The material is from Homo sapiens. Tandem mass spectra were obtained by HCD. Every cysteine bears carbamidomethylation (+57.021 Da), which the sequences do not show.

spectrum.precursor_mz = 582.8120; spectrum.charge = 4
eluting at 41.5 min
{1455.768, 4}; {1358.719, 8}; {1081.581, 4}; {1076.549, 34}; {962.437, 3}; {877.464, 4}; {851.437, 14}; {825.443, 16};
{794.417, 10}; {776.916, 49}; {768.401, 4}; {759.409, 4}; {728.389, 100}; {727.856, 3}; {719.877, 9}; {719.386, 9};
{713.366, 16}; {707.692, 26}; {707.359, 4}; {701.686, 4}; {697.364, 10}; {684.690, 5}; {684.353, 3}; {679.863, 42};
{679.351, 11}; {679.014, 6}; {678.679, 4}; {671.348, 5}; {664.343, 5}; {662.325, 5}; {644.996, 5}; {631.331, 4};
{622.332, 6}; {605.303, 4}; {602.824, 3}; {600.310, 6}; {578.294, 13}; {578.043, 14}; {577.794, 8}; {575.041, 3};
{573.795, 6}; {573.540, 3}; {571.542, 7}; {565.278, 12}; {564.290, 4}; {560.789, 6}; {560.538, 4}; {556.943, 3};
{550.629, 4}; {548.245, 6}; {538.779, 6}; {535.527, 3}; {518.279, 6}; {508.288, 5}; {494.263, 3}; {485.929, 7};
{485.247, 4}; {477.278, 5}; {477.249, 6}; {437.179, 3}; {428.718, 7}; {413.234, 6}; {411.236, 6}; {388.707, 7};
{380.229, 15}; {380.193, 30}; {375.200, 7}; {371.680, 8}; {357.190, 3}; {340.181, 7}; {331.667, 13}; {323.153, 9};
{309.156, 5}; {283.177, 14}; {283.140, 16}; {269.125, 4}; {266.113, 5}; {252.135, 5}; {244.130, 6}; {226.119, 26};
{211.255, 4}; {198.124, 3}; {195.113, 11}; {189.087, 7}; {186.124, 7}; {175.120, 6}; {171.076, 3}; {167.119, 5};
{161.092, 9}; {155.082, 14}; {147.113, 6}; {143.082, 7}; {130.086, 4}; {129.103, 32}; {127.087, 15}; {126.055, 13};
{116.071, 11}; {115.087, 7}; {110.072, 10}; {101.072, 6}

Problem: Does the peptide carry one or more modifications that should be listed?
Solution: No modifications to list.

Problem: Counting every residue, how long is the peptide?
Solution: 24 residues long.

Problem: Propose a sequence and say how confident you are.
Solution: GNKPQGPPPPPGKPQGPPPQGGNK
Match probability: 0.99
Competing matches: none

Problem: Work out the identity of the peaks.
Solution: y1 (147.113), y4 (375.200), y5^2+ (252.135), y6 (600.310), y7 (697.364), y8 (794.417), y9 (851.437), y11 (1076.549), y11^2+ (538.779), y12^2+ (602.824), y13^2+ (631.331), y14 (1358.719), y14^2+ (679.863), y15 (1455.768), y15^2+ (728.389), y15^3+ (485.929), y16^2+ (776.916), y16^3+ (518.279), y17^2+ (825.443), y17^3+ (550.629), b7 (679.351), b7^2+ (340.181), b8^2+ (388.707), y1-18 (129.103), y1-17 (130.086), y2-17 (244.130), y4-18 (357.190), y14-17^2+ (671.348), y15-17^2+ (719.877), y16-17^2+ (768.401), b3-17 (283.140), b4-17 (380.193), b6-18 (564.290), b6-17 (565.278), b7-17 (662.325), b7-17^2+ (331.667), b9-17^2+ (428.718), b10-17^2+ (477.249), GP-28 internal (127.087), GP internal (155.082), PP-28 internal (167.119), GK internal (186.124), PP internal (195.113), PQ-28 internal (198.124), PQ internal (226.119), PGK internal (283.177), PPGK internal (380.229), KPQG internal (411.236), PGKPQ internal (508.288), Imm-Q (101.072)

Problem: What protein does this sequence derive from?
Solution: Basic salivary proline-rich protein 1 (PRB1, P04280), residues 44 to 67.

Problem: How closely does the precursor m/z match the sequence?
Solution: theoretical_mz=582.8106; error=+2.3 ppm.

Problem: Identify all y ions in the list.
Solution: y1, y4, y5, y6, y7, y8, y9, y11, y12, y13, y14, y15, y16 and y17.

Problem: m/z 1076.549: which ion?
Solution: The signal at m/z 1076.549 is annotated y11: the last 11 residues (PQGPPPQGGNK), charge 1+.